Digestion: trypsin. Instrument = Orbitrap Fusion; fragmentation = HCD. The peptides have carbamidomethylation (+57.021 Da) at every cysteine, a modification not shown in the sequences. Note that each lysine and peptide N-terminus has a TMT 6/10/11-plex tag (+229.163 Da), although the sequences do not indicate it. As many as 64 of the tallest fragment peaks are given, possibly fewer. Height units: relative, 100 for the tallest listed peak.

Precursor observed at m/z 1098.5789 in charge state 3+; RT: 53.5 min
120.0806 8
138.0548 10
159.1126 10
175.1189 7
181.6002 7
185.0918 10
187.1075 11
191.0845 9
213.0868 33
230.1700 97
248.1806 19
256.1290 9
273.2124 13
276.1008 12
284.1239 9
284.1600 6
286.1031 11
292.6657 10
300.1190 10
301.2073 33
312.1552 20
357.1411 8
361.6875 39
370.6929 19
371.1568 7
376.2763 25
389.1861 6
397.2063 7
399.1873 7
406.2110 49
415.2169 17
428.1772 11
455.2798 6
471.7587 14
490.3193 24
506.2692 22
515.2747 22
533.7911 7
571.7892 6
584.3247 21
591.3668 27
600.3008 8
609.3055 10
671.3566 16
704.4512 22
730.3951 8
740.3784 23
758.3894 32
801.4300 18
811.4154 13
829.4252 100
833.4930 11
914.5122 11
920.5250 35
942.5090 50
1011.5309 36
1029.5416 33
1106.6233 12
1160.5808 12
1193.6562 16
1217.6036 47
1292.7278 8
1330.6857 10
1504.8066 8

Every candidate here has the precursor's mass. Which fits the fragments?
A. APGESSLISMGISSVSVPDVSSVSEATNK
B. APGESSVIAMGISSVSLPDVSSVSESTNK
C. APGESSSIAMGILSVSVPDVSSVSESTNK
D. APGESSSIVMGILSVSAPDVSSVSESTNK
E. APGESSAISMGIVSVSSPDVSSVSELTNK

Select E (APGESSAISMGIVSVSSPDVSSVSELTNK). Matched b and y ion counts: 8 for A, 8 for B, 12 for C, 8 for D and 21 for E.

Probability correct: 99%
Fragment assignments: y1 376.2763 | y2 490.3193 | y3 591.3668 | y4 704.4512 | y5 833.4930 | y6 920.5250 | y8 1106.6233 | y9 1193.6562 | y10 1292.7278 | y12 1504.8066 | b1 301.2073 | b3 455.2798 | b4 584.3247 | b5 671.3566 | b6 758.3894 | b7 829.4252 | b8 942.5090 | b9 1029.5416 | b10 1160.5808 | b11 1217.6036 | b12 1330.6857 | b6-H2O 740.3784 | b7-H2O 811.4154 | b9-H2O 1011.5309 | a1 273.2124 | a6 730.3951 | a7 801.4300 | a8 914.5122 | VS-CO internal 159.1126 | SP internal 185.0918 | VS internal 187.1075 | PD internal 213.0868 | SMG internal 276.1008 | PGE internal 284.1239 | SPD internal 300.1190 | PDV internal 312.1552 | PGES internal 371.1568 | ISMG internal 389.1861 | SPDV internal 399.1873 | whole tag 230.1700